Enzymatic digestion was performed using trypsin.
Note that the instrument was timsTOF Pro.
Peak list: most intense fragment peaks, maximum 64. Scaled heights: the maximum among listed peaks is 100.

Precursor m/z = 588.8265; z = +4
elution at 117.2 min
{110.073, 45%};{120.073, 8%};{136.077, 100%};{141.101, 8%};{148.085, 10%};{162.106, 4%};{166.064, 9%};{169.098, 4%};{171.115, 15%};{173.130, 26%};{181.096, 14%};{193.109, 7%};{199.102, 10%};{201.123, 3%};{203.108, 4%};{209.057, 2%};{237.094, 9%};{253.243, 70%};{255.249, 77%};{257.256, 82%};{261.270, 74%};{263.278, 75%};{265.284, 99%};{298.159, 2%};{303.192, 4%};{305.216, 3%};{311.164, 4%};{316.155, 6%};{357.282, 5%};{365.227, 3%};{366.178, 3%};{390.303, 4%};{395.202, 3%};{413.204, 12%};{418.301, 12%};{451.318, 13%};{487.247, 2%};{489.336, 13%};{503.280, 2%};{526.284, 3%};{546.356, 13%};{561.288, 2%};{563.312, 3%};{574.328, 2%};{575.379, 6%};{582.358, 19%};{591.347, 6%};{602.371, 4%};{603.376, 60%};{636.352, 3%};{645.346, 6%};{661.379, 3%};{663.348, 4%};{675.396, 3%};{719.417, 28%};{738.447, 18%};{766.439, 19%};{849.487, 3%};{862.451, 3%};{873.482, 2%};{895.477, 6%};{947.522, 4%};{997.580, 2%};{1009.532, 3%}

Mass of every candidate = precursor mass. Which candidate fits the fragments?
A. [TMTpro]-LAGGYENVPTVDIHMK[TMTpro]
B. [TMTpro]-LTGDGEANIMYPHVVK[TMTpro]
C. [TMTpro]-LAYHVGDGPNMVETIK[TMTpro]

A
Ion types: b and y; matched: 12 for A, 2 for B and 3 for C.

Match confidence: 99%
Fragment ions: imm(Y) (136.077) | b4 (603.376) | imm(H) (110.073) | y3 (719.417) | b5 (766.439) | y2 (582.358) | a5 (738.447) | b3 (546.356) | y1 (451.318) | b2 (489.336) | int PTVD (413.204) | b1 (418.301) | a4 (575.379) | b6 (895.477) | a1 (390.303) | int PTVDIH (663.348) | y5 (947.522) | cleaved tag (305.216) | int PTVDI (526.284) | int DIH (366.178) | b7 (1009.532) | y7++ (574.328)